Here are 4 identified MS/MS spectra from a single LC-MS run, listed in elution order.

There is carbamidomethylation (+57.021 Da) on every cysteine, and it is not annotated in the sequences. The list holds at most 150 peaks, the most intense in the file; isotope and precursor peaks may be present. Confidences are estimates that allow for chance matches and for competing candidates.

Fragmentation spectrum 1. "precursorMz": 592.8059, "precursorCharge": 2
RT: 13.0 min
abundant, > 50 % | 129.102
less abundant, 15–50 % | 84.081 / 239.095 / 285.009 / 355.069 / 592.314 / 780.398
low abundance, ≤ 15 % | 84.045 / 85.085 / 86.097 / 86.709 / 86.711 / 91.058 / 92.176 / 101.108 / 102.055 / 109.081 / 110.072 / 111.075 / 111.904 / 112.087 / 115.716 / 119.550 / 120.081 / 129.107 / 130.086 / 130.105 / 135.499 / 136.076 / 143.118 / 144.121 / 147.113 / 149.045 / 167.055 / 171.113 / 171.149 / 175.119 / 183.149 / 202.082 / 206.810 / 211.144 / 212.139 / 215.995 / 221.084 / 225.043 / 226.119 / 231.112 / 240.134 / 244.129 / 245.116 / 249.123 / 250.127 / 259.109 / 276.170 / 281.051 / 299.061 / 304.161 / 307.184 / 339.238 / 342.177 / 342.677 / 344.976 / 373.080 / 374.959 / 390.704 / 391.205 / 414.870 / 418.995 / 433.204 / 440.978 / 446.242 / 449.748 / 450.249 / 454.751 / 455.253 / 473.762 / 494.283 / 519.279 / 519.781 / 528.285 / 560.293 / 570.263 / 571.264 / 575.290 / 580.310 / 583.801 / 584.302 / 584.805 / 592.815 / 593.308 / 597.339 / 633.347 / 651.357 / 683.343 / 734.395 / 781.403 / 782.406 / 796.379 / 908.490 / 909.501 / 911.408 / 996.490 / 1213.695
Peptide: EFKPLHERE [99%]
Assignments: 304.16 (y2), 433.20 (y3), 570.26 (y4), 683.34 (y5), 342.18 (y5++), 780.40 (y6), 390.70 (y6++), 908.49 (y7), 454.75 (y7++), 528.29 (y8++), 519.28 (b8++), 446.24 (y7-NH3++), 259.11 (b2-H2O), 597.34 (b5-H2O), 734.40 (b6-H2O), 102.06 (a1), 249.12 (a2), 583.80 (prec-H2O++), 339.24 (int KPL), 633.35 (int PLHER), 84.05 (immonium E-H2O), 84.08 (immonium K-NH3), 86.10 (immonium L/I), 101.11 (immonium K), 110.07 (immonium H), 112.09 (immonium R-NH3), 120.08 (immonium F), 85.09 (immonium K-NH3 isotope), 111.08 (immonium H isotope), 250.13 (a2 isotope), 342.68 (y5++ isotope), 391.21 (y6++ isotope), 455.25 (y7++ isotope), 519.78 (b8++ isotope), 571.26 (y4 isotope), 584.30 (prec-H2O++ isotope), 584.81 (prec-H2O++ 2nd isotope), 781.40 (y6 isotope), 782.41 (y6 2nd isotope), 909.50 (y7 isotope)

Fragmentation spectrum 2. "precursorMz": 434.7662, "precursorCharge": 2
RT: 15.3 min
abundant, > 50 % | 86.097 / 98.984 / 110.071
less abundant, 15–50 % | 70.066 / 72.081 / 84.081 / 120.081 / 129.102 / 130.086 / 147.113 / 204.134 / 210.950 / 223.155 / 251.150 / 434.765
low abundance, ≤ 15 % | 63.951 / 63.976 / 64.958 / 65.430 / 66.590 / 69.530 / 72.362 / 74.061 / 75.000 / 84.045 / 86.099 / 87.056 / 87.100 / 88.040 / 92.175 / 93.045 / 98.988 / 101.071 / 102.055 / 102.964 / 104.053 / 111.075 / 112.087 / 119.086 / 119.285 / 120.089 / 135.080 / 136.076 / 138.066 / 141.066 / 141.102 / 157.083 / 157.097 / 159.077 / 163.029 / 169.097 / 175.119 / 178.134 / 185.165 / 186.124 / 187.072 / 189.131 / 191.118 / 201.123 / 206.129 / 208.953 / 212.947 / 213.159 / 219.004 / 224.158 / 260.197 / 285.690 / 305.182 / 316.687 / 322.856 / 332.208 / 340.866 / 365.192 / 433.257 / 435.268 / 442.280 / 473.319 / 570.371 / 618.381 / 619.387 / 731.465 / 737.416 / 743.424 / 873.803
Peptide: HLVTLTGK [99%]
Assignments: 147.11 (y1), 204.13 (y2), 305.18 (y3), 618.38 (y6), 731.47 (y7), 251.15 (b2), 129.10 (y1-H2O), 130.09 (y1-NH3), 186.12 (y2-H2O), 201.12 (y4-NH3++), 332.21 (b3-H2O), 223.16 (a2), 434.77 (prec++), 141.07 (int TG-H2O), 159.08 (int TG), 185.17 (int LV-CO), 213.16 (int LV), 72.08 (immonium V), 74.06 (immonium T), 84.08 (immonium K-NH3), 86.10 (immonium L/I), 110.07 (immonium H), 87.10 (immonium L/I isotope), 111.08 (immonium H isotope), 224.16 (a2 isotope), 435.27 (prec++ isotope), 619.39 (y6 isotope)

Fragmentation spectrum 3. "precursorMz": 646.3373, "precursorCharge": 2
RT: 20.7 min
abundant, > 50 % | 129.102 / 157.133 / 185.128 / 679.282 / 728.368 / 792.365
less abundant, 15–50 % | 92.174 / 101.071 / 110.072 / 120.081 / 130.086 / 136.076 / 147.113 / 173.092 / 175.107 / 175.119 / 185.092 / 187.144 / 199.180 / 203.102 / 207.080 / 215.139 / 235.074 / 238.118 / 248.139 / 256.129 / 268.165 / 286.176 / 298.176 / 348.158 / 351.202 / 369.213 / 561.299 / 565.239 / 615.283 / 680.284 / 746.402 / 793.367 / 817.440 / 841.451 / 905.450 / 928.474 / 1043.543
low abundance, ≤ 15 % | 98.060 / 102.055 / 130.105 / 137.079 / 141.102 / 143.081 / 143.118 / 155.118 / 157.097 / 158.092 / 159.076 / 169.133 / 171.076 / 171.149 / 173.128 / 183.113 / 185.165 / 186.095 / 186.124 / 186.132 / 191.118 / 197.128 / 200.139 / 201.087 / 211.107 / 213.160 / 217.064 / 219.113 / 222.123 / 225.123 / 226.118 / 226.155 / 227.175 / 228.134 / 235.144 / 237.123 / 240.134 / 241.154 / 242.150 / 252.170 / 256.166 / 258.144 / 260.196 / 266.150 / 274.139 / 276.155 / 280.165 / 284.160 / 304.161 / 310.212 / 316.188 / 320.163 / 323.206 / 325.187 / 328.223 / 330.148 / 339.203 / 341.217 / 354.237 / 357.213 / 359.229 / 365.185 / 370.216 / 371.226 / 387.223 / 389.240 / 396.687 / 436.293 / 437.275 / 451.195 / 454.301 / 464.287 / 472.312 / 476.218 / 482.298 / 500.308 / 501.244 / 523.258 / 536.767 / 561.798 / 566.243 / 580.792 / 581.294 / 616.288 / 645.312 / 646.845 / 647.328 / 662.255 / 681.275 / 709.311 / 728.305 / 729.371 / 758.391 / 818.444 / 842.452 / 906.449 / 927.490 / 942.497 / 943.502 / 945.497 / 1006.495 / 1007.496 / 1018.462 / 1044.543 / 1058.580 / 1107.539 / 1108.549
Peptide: IATTLINNM(ox)ER [99%]
Assignments: 175.12 (y1), 304.16 (y2), 451.20 (y3), 565.24 (y4), 679.28 (y5), 792.37 (y6), 396.69 (y6++), 905.45 (y7), 1006.50 (y8), 1107.54 (y9), 185.13 (b2), 286.18 (b3), 387.22 (b4), 500.31 (b5), 158.09 (y1-NH3), 501.24 (y4-CH4SO), 615.28 (y5-CH4SO), 662.26 (y5-NH3), 728.37 (y6-CH4SO), 841.45 (y7-CH4SO), 942.50 (y8-CH4SO), 1043.54 (y9-CH4SO), 580.79 (y10-H2O++), 268.17 (b3-H2O), 369.21 (b4-H2O), 482.30 (b5-H2O), 157.13 (a2), 359.23 (a4), 472.31 (a5), 256.13 (int ATT-H2O), 274.14 (int ATT), 298.18 (int TTL-H2O), 310.21 (int TLI-H2O), 316.19 (int TTL), 328.22 (int TLI), 341.22 (int LIN), 102.06 (immonium E), 370.22 (b4-H2O isotope), 566.24 (y4 isotope), 581.29 (y10-H2O++ isotope), 616.29 (y5-CH4SO isotope), 680.28 (y5 isotope), 729.37 (y6-CH4SO isotope), 793.37 (y6 isotope), 842.45 (y7-CH4SO isotope), 906.45 (y7 isotope), 943.50 (y8-CH4SO isotope), 1044.54 (y9-CH4SO isotope), 1108.55 (y9 isotope)

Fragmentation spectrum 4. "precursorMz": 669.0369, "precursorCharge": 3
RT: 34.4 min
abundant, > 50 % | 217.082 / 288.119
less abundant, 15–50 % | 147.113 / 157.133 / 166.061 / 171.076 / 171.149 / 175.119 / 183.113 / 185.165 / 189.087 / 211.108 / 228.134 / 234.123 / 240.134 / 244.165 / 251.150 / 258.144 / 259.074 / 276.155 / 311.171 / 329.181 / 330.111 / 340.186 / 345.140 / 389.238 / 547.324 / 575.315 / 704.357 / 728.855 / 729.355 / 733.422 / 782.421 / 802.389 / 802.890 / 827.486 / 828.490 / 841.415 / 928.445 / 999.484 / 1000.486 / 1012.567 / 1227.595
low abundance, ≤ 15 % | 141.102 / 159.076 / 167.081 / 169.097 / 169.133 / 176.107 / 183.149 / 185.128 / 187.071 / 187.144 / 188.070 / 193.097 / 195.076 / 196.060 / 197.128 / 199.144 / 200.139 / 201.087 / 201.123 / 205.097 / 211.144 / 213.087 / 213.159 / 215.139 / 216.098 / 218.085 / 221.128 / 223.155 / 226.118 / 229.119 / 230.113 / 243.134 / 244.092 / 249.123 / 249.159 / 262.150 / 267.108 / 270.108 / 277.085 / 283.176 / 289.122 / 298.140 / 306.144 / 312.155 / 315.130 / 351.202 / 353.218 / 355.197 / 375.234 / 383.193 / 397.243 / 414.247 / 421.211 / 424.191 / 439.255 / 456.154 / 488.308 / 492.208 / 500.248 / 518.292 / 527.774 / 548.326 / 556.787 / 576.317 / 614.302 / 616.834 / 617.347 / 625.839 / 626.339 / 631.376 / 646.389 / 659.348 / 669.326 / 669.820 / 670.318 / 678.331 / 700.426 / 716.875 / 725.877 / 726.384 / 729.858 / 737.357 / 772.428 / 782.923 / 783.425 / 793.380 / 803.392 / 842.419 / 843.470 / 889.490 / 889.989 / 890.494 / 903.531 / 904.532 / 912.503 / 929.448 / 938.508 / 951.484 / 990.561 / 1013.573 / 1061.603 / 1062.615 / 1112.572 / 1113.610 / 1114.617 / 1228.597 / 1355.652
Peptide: LNTLLAEHTGQPLEVIEK [99%]
Assignments: 147.11 (y1), 276.16 (y2), 389.24 (y3), 488.31 (y4), 617.35 (y5), 827.49 (y7), 414.25 (y7++), 1012.57 (y9), 1113.61 (y10), 625.84 (y11++), 725.88 (y13++), 782.42 (y14++), 889.49 (y16++), 228.13 (b2), 329.18 (b3), 258.14 (y2-H2O), 616.83 (y11-H2O++), 716.88 (y13-H2O++), 211.11 (b2-NH3), 311.17 (b3-H2O), 312.16 (b3-NH3), 200.14 (a2), 340.19 (int PLE), 424.19 (int HTGQ), 439.26 (int PLEV), 626.34 (y11++ isotope), 726.38 (y13++ isotope), 782.92 (y14++ isotope), 783.43 (y14++ 2nd isotope), 828.49 (y7 isotope), 889.99 (y16++ isotope), 890.49 (y16++ 2nd isotope), 1013.57 (y9 isotope), 1114.62 (y10 isotope)

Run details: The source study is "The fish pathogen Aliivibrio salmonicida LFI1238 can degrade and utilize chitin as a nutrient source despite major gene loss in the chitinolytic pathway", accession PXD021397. Species sampled: Aliivibrio salmonicida LFI1238. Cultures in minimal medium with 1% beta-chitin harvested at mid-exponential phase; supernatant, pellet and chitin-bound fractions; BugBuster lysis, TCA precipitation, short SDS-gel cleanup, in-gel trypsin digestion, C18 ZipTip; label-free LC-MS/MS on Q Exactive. Recorded for this sample: strain: LFI1238; medium: minimal medium with 1% beta-chitin as sole carbon source; time: mid-exponential phase. Peptides were produced with trypsin as the protease. Fragment spectra were generated by HCD and measured on Q Exactive.